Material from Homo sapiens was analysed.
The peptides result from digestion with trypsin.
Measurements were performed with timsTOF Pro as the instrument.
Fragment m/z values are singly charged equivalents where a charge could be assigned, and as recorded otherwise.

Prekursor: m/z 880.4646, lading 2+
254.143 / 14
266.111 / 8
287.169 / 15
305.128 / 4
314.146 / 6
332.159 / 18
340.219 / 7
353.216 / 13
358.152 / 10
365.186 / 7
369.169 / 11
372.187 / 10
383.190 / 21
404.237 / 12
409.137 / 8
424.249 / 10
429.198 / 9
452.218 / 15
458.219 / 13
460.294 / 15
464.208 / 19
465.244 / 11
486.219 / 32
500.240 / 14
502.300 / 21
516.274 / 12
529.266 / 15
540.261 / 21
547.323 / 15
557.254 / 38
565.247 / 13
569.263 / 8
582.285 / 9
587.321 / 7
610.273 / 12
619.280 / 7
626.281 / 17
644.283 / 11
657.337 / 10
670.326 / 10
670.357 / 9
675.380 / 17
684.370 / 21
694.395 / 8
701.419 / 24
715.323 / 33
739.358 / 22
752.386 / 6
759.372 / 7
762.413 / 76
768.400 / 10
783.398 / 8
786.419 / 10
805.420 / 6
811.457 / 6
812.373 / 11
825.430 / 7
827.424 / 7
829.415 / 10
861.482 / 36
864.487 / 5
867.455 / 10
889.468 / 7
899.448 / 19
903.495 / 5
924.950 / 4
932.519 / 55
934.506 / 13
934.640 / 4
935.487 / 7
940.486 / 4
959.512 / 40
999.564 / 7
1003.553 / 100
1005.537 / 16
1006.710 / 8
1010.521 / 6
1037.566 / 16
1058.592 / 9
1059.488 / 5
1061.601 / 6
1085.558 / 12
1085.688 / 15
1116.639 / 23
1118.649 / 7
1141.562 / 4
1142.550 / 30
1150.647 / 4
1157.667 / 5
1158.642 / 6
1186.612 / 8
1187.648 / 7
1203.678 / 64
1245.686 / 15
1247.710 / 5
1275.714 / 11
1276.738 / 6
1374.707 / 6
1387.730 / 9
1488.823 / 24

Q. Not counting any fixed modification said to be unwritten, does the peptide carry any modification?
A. Negative.

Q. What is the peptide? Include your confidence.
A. DIEQASLAAVSQSLATR
Conf.: 99%
Not ruled out: none in contention

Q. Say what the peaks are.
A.
m/z 460.294: y4+
m/z 547.323: y5+
m/z 675.380: y6+
m/z 762.413: y7+
m/z 861.482: y8+
m/z 932.519: y9+
m/z 1003.553: y10+
m/z 1116.639: y11+
m/z 1203.678: y12+
m/z 486.219: b4+
m/z 557.254: b5+
m/z 644.283: b6+
m/z 899.448: b9+
m/z 1085.558: b11+
m/z 626.281: b6-H2O+
m/z 739.358: b7-H2O+
m/z 529.266: a5+

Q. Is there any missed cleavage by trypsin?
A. It has none.

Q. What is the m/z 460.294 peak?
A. mz=460.294; ion=y4+; description=the last 4 residues (LATR), charge 1+

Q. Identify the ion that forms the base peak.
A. The peak at m/z 1003.553 belongs to y10+, i.e. the last 10 residues (AAVSQSLATR), charge 1+.

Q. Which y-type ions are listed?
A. y4, y5, y6, y7, y8, y9, y10, y11 and y12.